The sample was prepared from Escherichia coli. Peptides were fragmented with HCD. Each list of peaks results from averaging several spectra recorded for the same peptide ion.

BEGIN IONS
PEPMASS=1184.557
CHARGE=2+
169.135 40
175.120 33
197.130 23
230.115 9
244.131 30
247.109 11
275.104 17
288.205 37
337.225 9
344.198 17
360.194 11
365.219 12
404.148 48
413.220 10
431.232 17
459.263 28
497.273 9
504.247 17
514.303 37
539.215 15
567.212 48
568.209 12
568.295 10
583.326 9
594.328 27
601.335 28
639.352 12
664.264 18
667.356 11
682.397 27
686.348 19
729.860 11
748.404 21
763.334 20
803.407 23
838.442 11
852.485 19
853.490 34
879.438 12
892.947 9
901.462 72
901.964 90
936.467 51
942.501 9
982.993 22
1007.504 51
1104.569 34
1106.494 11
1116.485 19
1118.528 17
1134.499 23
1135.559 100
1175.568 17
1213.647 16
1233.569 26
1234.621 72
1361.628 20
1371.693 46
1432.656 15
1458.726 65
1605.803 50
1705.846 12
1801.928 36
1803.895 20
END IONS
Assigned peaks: 169.135 -> internal PV-CO; 175.120 -> y1; 197.130 -> internal PV; 247.109 -> a2; 275.104 -> b2; 288.205 -> y2; 344.198 -> internal PVF; 360.194 -> internal YPV; 404.148 -> b3; 431.232 -> internal PVFS; 497.273 -> y4-NH3; 514.303 -> y4; 539.215 -> a4; 567.212 -> b4; 568.209 -> b4 isotope; 568.295 -> internal PVFSH; 583.326 -> y5-H2O; 601.335 -> y5; 664.264 -> b5; 667.356 -> internal PVFSHV; 686.348 -> y12++; 729.860 -> y13++; 748.404 -> y6; 763.334 -> b6; 803.407 -> y14++; 879.438 -> y7; 892.947 -> y16-NH3++; 901.462 -> y16++; 901.964 -> y16++ isotope; 936.467 -> y8; 982.993 -> y17++; 1007.504 -> y9; 1106.494 -> a9; 1116.485 -> b9-H2O; 1118.528 -> y10-NH3; 1134.499 -> b9; 1135.559 -> y10; 1175.568 -> precursor-H2O++; 1233.569 -> b10; 1234.621 -> y11; 1361.628 -> b11; 1371.693 -> y12; 1432.656 -> b12; 1458.726 -> y13; 1605.803 -> y14; 1801.928 -> y16
ID: E[Glu->pyro-Glu]YEYPVFSHVQAGMFSPELR, 99%
Mods: cyclisation to pyroglutamate on E1
Elemental formula: C110H154N26O31S
Theoretical neutral mass: 2367.0994 Da
Backbone bonds with an ion: 17 of 19
Order not fixed by the main ion series: E1-Y2, P17-E18